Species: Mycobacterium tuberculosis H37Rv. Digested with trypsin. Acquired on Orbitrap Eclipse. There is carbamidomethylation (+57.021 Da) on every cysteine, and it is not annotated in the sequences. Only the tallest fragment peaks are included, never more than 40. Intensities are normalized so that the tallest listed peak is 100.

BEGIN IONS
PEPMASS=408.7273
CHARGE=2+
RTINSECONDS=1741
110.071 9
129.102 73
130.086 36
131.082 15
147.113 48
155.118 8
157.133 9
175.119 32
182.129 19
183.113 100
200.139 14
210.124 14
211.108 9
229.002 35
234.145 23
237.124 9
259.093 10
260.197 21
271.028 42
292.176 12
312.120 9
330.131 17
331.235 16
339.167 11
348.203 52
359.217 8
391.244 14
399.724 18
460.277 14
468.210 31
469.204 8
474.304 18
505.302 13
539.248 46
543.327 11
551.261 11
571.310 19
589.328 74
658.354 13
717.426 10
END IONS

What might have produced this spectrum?
QVEEAIK - 0.99

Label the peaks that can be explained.
129.102 y1-H2O, 130.086 y1-NH3, 147.113 y1, 200.139 a2, 210.124 b2-H2O, 211.108 b2-NH3, 260.197 y2, 312.120 internal EEA-H2O, 330.131 internal EEA, 331.235 y3, 339.167 b3-H2O, 399.724 precursor-H2O^2+, 460.277 y4, 468.210 b4-H2O, 539.248 b5-H2O, 571.310 y5-H2O

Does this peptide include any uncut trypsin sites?
No.

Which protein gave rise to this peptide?
Trehalase (Rv2402, P71741), residues 450 to 456.

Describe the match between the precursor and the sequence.
Theoretical m/z = 408.7267, thus error = +1.4 ppm.

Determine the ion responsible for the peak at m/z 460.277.
mz=460.277; ion=y4; description=the last 4 residues (EAIK), charge 1+